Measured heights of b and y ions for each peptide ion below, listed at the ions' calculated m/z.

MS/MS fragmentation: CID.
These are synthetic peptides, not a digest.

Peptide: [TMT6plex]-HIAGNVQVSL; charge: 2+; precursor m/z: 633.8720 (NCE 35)
524.809   1.000 [b8++]
475.274   0.970 [b7++]
568.325   0.350 [b9++]
821.483   0.150 [b6]
411.245   0.120 [b6++]
949.542   0.120 [b7]
361.711   0.050 [b5++]
551.350   0.050 [b3]
722.415   0.040 [b5]
446.261   0.030 [y4]
480.313   0.030 [b2]
1048.610   0.030 [b8]
219.134   0.020 [y2]
318.202   0.020 [y3]
787.431   0.020 [y8]
367.229   0.010 [b1]
608.372   0.010 [b4]
716.394   0.010 [y7]

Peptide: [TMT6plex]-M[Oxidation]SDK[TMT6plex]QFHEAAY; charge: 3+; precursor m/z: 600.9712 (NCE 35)
674.858   1.000 [b7++]
606.328   0.471 [b6++]
739.379   0.412 [b8++]
532.794   0.294 [b5++]
774.898   0.176 [b9++]
810.416   0.176 [b10++]
590.257   0.118 [y5]
611.825   0.118 [y8++]
253.118   0.059 [y2]
453.198   0.059 [y4]
468.765   0.059 [b4++]

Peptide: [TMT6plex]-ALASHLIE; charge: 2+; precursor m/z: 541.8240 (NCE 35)
411.755   1.000 [b6++]
468.297   0.670 [b7++]
355.213   0.510 [b5++]
709.419   0.100 [b5]
822.503   0.060 [b6]
572.361   0.050 [b4]
261.145   0.030 [y2]
485.328   0.020 [b3]
511.287   0.010 [y4]

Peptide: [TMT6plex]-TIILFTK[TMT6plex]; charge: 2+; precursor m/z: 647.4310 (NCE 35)
737.476   1.000 [y4]
624.392   0.950 [y3]
557.386   0.870 [b3]
850.560   0.810 [y5]
444.302   0.720 [b2]
670.470   0.700 [b4]
477.323   0.540 [y2]
963.644   0.490 [y6]
817.539   0.390 [b5]
331.218   0.350 [b1]
376.276   0.260 [y1]
918.586   0.180 [b6]